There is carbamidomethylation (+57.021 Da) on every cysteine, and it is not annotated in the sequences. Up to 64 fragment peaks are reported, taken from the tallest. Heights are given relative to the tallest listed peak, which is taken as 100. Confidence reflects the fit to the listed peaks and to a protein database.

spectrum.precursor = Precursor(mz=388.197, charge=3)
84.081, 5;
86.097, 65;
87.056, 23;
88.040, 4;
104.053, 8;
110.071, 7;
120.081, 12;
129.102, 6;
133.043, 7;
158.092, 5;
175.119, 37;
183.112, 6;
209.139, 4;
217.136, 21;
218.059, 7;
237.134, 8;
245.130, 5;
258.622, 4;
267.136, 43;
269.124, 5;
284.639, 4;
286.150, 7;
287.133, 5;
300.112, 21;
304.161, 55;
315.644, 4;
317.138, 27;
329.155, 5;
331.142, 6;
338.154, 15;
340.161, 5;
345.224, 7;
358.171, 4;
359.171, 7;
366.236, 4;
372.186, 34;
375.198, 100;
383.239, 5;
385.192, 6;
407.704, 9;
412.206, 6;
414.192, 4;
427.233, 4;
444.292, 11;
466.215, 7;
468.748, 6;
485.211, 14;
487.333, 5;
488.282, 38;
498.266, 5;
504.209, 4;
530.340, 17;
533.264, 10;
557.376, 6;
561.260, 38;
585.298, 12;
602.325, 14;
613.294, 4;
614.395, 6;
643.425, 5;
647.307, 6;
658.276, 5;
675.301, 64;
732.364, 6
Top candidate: CRPFNLAER
Confidence: 99%
Theoretical neutral mass: 1161.5713 Da; Explained intensity: 65%; Backbone bonds with an ion: 7 of 8; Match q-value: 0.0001; Residues whose order the peaks leave open: C1-R2
What each peak is:
84.081, 5 ?;
86.097, 65 imm(L/I);
87.056, 23 imm(N);
88.040, 4 ?;
104.053, 8 ?;
110.071, 7 ?;
120.081, 12 imm(F);
129.102, 6 ?;
133.043, 7 a1;
158.092, 5 y1-NH3;
175.119, 37 y1;
183.112, 6 ?;
209.139, 4 ?;
217.136, 21 ?;
218.059, 7 ?;
237.134, 8 ?;
245.130, 5 int PF;
258.622, 4 ?;
267.136, 43 ?;
269.124, 5 ?;
284.639, 4 ?;
286.150, 7 y2-H2O;
287.133, 5 y2-NH3;
300.112, 21 b2-NH3;
304.161, 55 y2;
315.644, 4 ?;
317.138, 27 b2;
329.155, 5 ?;
331.142, 6 ?;
338.154, 15 b5(2+);
340.161, 5 ?;
345.224, 7 ?;
358.171, 4 y3-NH3;
359.171, 7 int PFN;
366.236, 4 ?;
372.186, 34 ?;
375.198, 100 y3;
383.239, 5 ?;
385.192, 6 ?;
407.704, 9 ?;
412.206, 6 ?;
414.192, 4 b3;
427.233, 4 ?;
444.292, 11 ?;
466.215, 7 ?;
468.748, 6 ?;
485.211, 14 ?;
487.333, 5 ?;
488.282, 38 y4;
498.266, 5 ?;
504.209, 4 ?;
530.340, 17 ?;
533.264, 10 a4;
557.376, 6 ?;
561.260, 38 b4;
585.298, 12 y5-NH3;
602.325, 14 y5;
613.294, 4 ?;
614.395, 6 ?;
643.425, 5 ?;
647.307, 6 a5;
658.276, 5 b5-NH3;
675.301, 64 b5;
732.364, 6 y6-NH3

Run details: Sample species: Homo sapiens. Sample conditions: strain: HEK-293T; material: cells. The peptides result from digestion with trypsin. Acquisition: HCD on Q Exactive.